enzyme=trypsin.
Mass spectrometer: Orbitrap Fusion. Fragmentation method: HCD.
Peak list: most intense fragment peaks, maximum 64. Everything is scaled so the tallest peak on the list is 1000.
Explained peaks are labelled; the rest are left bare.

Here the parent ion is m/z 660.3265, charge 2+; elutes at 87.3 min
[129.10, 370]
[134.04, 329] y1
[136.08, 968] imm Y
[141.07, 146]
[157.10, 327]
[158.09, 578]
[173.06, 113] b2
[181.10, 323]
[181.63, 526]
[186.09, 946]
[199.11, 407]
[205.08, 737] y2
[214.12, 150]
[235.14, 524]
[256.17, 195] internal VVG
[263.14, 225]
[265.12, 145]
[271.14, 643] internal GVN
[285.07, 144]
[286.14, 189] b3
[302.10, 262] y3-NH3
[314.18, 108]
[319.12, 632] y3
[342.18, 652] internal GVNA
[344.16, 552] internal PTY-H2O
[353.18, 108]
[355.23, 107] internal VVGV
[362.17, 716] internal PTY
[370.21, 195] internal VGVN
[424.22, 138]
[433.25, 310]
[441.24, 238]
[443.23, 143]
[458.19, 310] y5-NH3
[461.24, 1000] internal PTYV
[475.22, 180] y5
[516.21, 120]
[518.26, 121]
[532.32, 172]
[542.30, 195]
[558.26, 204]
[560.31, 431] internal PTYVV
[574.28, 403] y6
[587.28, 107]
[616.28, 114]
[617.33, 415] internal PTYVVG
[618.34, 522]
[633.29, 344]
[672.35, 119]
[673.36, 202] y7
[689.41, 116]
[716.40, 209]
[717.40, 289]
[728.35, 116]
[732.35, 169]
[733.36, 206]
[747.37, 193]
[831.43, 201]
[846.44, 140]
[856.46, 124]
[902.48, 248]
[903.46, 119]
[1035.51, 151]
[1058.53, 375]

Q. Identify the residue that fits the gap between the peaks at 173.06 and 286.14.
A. Spacing 113.08 -> leucine or isoleucine (L/I), residue mass 113.08.

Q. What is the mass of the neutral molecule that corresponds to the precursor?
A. Mass (neutral) 1318.638 Da, computed as (m/z − 1.00728) × 2.

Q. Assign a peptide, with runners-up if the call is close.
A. GDIPTYVVGVNAD [high, 99%]

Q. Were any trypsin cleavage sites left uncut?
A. No missed cleavages.